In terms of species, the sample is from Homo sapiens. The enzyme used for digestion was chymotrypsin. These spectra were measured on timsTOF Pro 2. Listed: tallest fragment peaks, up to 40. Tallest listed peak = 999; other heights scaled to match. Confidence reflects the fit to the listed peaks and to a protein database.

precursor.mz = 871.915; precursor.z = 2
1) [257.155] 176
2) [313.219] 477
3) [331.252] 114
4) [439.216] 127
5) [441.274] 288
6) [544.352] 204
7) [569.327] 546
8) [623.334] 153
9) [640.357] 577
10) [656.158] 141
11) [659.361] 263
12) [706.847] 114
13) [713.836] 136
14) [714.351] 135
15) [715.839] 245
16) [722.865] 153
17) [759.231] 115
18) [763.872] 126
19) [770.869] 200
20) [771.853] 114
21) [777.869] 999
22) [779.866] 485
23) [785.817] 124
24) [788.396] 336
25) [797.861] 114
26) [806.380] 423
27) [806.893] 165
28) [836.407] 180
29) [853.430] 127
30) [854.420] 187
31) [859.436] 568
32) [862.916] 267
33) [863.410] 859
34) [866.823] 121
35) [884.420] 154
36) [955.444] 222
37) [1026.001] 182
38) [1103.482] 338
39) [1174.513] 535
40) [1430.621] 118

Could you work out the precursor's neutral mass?
From (m/z − 1.00728) × 2 we get 1741.815 Da.

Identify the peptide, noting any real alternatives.
ALQQQADEAEDRAQGL
Confidence: 0.99

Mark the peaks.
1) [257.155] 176 [none]
2) [313.219] 477 [none]
3) [331.252] 114 [none]
4) [439.216] 127 [none]
5) [441.274] 288 [none]
6) [544.352] 204 [none]
7) [569.327] 546 [none]
8) [623.334] 153 [none]
9) [640.357] 577 [b6]
10) [656.158] 141 [none]
11) [659.361] 263 [y6]
12) [706.847] 114 [none]
13) [713.836] 136 [b13(2+)]
14) [714.351] 135 [none]
15) [715.839] 245 [y13(2+)]
16) [722.865] 153 [none]
17) [759.231] 115 [none]
18) [763.872] 126 [none]
19) [770.869] 200 [y14-18(2+)]
20) [771.853] 114 [none]
21) [777.869] 999 [b14(2+)]
22) [779.866] 485 [y14(2+)]
23) [785.817] 124 [none]
24) [788.396] 336 [y7]
25) [797.861] 114 [b15-17(2+)]
26) [806.380] 423 [b15(2+)]
27) [806.893] 165 [b15(2+) isotope]
28) [836.407] 180 [y15(2+)]
29) [853.430] 127 [none]
30) [854.420] 187 [none]
31) [859.436] 568 [y8]
32) [862.916] 267 [parent-18(2+)]
33) [863.410] 859 [parent-17(2+)]
34) [866.823] 121 [none]
35) [884.420] 154 [b8]
36) [955.444] 222 [b9]
37) [1026.001] 182 [none]
38) [1103.482] 338 [none]
39) [1174.513] 535 [none]
40) [1430.621] 118 [none]

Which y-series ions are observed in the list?
y6, y7, y8, y13, y14 and y15.

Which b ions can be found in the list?
b6, b8, b9, b13, b14 and b15.